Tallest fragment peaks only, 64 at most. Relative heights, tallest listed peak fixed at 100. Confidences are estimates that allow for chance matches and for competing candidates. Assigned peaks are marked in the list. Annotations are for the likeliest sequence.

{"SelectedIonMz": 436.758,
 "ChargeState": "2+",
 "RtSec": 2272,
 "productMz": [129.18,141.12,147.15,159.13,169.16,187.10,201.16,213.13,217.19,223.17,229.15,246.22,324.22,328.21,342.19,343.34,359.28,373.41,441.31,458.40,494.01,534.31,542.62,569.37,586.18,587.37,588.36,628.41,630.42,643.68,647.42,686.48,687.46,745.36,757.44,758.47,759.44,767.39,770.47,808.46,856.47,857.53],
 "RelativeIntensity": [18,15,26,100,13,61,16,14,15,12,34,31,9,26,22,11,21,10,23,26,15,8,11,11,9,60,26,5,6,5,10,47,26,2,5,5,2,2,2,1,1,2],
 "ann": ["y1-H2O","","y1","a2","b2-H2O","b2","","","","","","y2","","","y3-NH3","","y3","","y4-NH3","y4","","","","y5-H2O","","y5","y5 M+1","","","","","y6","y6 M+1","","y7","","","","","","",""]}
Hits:
#1 DAVEVLVK	0.99
Modified residues: none
Elemental formula: C39H69N9O13
Theoretical neutral mass: 871.5015 Da
Explained intensity: 67%
Bond coverage: 7 of 7
Source protein: Uveal autoantigen with coiled-coil domains and ankyrin repeats (Uaca, Q8CGB3)
Order not shown by the fragments: none

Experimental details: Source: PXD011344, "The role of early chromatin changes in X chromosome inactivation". Sample organism: Mus musculus. Sample details: strain: TX1072 female embryonic stem cell line or derived clone; material: embryonic stem cell nuclear extract; extract: anti-FLAG immunoprecipitation, on-bead digest. The peptides result from digestion with trypsin. Run on Orbitrap Fusion, fragmented with HCD. Expect fragment mass errors of up to 0.5 m/z.